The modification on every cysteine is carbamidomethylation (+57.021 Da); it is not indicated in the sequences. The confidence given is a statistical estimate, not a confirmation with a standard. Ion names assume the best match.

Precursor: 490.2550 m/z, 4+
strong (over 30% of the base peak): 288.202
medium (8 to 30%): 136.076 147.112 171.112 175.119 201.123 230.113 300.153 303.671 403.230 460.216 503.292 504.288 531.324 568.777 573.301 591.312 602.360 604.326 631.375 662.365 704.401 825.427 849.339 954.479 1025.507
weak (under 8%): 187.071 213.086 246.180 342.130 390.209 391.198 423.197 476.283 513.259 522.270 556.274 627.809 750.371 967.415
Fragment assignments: imm. Y 136.076 | y1 175.119 | int(LS) 201.123 | int(TQ) 230.113 | y2 288.202 | b3 391.198 | y3 403.230 | a4 476.283 | b4 504.288 | y8²⁺ 513.259 | y4 531.324 | y9-NH3²⁺ 568.777 | b5-H2O 573.301 | b5 591.312 | y10²⁺ 627.809 | y5 662.365 | b6 704.401 | y6 825.427 | y7 954.479 | y8 1025.507
Sequence: KFDLSITQAEYMKDIR
Posterior probability: 0.99
Formula: C87H140N22O27S | Monoisotopic mass: 1956.9979 Da | Precursor mass error: -3.6 ppm | Intensity explained: 68% | Bond coverage: 12 of 15 | Source protein: Uncharacterized protein (IGS65_000545, A0AAX1K3T2) | Order taken from the database: K1-D3, T7-Q8

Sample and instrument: Origin (species): Streptococcus mutans serotype C. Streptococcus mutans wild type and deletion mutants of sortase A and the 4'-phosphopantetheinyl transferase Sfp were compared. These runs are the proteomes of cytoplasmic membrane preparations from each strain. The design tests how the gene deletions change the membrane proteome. Experimental condition: material: cytoplasmic membrane; medium: Terleckyj defined medium; genotype: wild type. enzyme=trypsin. Instrument used: Q Exactive HF.